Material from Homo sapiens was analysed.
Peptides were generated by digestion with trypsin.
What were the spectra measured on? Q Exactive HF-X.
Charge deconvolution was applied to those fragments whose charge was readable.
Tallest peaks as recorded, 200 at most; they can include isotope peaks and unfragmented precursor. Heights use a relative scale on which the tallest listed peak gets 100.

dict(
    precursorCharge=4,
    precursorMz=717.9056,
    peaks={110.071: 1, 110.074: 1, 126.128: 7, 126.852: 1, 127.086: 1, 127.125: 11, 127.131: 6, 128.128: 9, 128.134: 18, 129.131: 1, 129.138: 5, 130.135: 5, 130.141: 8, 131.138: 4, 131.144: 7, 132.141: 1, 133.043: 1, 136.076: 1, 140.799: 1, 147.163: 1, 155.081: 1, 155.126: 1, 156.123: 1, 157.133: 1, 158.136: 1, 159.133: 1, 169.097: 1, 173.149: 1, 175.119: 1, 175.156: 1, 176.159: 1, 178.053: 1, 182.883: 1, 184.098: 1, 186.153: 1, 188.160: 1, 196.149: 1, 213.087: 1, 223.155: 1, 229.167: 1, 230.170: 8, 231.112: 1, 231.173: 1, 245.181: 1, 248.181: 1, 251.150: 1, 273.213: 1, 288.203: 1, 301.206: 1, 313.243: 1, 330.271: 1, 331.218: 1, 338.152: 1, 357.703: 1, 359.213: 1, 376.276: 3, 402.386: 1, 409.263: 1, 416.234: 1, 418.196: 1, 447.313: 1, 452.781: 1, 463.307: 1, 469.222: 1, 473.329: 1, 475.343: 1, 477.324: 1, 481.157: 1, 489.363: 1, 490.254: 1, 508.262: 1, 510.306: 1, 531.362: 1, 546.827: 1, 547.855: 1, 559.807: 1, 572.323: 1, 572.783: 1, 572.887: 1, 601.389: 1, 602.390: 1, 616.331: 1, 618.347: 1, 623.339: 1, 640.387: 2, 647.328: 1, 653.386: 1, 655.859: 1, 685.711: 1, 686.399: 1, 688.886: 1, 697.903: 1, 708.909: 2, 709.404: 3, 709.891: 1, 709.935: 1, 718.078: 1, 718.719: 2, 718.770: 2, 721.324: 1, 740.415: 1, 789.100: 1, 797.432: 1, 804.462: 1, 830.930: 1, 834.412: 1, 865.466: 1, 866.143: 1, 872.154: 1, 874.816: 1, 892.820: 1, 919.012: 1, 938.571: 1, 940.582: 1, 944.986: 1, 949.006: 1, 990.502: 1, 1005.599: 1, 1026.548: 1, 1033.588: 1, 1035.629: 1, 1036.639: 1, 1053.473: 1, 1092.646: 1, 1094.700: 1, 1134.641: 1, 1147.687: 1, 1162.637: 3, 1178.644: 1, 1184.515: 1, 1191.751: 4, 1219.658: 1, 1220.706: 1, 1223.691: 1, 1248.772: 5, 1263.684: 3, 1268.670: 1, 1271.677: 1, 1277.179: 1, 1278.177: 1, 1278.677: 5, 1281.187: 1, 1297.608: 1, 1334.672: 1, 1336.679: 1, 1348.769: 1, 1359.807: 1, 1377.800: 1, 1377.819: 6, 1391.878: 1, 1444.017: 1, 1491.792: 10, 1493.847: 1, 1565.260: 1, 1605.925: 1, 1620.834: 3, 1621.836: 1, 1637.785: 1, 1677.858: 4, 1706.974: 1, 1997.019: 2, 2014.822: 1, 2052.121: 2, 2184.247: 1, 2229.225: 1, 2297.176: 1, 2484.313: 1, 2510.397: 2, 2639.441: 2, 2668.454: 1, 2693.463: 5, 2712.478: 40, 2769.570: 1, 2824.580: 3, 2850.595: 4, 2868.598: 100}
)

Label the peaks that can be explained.
376.276 y1, 477.324 y2, 640.387 y3, 1094.700 y5, 547.855 y5^2+, 1191.751 y6, 1248.772 y7, 1377.819 y8, 1605.925 y10, 1706.974 y11, 1026.548 y14^2+, 2510.397 y16, 359.213 b1, 409.263 b3^2+, 452.781 b4^2+, 1033.588 b5, 1162.637 b6, 1263.684 b7, 688.886 b8^2+, 1491.792 b9, 1620.834 b10, 1677.858 b11, 2229.225 b14, 1359.807 y8-18, 623.339 b7-18^2+, 331.218 a1, 1005.599 a5, 1134.641 a6, 2868.598 p, 136.076 immonium Y, 230.170 intact tag, 126.128 reporter, 127.125 reporter, 127.131 reporter, 128.128 reporter, 128.134 reporter, 129.131 reporter, 129.138 reporter, 130.135 reporter, 130.141 reporter, 131.138 reporter, 131.144 reporter, 132.141 reporter isotope, 231.173 intact tag isotope, 1621.836 b10 isotope

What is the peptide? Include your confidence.
(tmt)-ETK(tmt)SEETLDEGPPK(tmt)YTK(tmt)
How sure: 0.99

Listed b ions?
b1, b3, b4, b5, b6, b7, b8, b9, b10, b11 and b14.

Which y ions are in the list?
y1, y2, y3, y5, y6, y7, y8, y10, y11, y14 and y16.

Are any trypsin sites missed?
The sequence shows 2: after K3 and K14.